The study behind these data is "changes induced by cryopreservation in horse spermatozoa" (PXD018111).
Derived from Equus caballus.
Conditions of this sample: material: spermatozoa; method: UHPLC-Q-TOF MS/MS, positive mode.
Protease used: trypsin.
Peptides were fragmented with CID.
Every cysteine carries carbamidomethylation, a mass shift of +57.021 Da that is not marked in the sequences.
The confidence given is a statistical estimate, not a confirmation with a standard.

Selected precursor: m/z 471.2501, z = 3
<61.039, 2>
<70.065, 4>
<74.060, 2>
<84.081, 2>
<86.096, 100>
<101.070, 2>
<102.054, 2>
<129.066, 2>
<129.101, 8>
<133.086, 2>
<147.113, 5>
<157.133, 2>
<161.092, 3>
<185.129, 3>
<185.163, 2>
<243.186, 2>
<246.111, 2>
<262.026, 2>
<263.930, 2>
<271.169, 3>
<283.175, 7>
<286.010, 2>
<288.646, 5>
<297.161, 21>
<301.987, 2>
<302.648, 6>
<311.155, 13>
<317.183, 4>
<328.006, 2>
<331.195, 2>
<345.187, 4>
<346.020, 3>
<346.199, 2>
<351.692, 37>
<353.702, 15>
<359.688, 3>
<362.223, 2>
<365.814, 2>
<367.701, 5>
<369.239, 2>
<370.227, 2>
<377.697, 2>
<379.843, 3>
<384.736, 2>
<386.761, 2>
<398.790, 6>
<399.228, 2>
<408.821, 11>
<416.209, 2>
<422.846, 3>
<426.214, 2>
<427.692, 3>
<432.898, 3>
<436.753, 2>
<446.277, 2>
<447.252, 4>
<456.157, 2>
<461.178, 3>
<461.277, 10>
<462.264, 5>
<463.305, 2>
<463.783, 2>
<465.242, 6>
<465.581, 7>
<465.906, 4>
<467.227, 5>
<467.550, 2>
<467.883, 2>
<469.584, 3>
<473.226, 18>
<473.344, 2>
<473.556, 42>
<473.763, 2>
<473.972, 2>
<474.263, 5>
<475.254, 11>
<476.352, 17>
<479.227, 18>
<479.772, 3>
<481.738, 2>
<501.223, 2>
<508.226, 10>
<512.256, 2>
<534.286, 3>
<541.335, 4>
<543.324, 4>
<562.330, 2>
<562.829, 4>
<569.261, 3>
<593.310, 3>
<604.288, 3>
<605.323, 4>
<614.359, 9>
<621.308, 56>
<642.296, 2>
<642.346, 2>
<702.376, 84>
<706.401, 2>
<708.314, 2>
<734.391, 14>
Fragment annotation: none made
Proposed peptide: unknown